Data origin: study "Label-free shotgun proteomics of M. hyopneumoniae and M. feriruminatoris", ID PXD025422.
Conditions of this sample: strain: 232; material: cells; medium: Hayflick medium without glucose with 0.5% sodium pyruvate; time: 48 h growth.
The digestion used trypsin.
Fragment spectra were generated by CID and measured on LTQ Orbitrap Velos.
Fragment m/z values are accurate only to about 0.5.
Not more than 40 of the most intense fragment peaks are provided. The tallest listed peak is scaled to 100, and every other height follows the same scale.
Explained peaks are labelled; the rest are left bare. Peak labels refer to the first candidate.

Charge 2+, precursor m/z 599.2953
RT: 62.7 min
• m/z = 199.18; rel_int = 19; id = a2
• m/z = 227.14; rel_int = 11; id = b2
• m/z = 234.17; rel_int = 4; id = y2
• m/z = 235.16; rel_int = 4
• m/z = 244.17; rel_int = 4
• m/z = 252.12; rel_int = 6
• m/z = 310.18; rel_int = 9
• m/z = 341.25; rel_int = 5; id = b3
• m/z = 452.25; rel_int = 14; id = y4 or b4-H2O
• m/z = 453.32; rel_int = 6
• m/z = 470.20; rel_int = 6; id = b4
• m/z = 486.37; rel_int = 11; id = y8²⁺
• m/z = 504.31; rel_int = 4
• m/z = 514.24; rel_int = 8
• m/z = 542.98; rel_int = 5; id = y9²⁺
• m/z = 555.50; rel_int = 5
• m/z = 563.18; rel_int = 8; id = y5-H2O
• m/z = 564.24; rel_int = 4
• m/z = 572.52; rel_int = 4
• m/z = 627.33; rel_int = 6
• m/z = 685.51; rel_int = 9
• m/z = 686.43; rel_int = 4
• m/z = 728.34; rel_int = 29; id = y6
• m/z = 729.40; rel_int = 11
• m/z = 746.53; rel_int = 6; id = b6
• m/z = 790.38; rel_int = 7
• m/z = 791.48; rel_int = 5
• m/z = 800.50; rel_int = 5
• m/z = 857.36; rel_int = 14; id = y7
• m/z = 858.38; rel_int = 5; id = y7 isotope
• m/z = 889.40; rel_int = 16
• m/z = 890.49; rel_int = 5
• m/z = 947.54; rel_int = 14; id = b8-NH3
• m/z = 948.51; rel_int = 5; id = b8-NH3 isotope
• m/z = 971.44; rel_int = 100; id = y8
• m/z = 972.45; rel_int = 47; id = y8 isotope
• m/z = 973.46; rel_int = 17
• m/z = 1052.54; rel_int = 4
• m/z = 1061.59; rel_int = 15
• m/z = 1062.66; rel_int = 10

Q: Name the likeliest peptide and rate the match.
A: {"LINEFESMSK": "99%"}

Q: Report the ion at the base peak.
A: Identity of m/z 971.44: y8 - the last 8 residues (NEFESMSK), charge 1+.

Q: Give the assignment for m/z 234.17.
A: You are looking at y2 at m/z 234.17, which corresponds to the last 2 residues (SK), charge 1+.

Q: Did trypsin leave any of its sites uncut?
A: Zero.